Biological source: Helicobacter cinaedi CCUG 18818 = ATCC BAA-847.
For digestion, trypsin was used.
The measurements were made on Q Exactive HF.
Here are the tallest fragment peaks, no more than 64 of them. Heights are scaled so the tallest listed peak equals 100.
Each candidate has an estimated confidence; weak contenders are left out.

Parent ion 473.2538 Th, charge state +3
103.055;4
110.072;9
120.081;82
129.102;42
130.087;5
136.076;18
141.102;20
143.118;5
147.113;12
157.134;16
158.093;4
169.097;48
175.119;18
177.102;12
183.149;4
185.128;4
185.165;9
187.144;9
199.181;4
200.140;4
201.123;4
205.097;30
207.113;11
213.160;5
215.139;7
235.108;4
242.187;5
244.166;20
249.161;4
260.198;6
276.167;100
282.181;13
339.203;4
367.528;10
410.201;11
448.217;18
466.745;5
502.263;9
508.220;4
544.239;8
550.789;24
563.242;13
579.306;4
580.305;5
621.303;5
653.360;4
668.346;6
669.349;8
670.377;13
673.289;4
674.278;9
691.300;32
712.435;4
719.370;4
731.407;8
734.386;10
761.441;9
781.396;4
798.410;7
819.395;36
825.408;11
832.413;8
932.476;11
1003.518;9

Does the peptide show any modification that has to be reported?
No, there is none to report.

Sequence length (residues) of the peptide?
13 residues in total.

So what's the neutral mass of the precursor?
Multiplying (m/z − 1.00728) by 3 gives a neutral mass of 1416.740 Da.

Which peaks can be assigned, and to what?
immonium F: 120.081
int. PA-CO: 141.102
int. AI-CO: 157.134
y1-NH3: 158.093
int. PA: 169.097
y1: 175.119
a2: 177.102
int. AI: 185.128
b2: 205.097
int. IK: 242.187
y2: 276.167
int. LPA: 282.181
int. GLPA: 339.203
y10³⁺: 367.528
y7²⁺: 410.201
y4: 448.217
y8²⁺: 466.745
y9²⁺: 502.263
y10²⁺: 550.789
y5: 563.242
int. PAIKQD: 653.360
y6-H2O: 673.289
y6-NH3: 674.278
y6: 691.300
y7: 819.395
y8: 932.476
y9: 1003.518

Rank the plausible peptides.
FGLPAIKQDGDTR - 0.99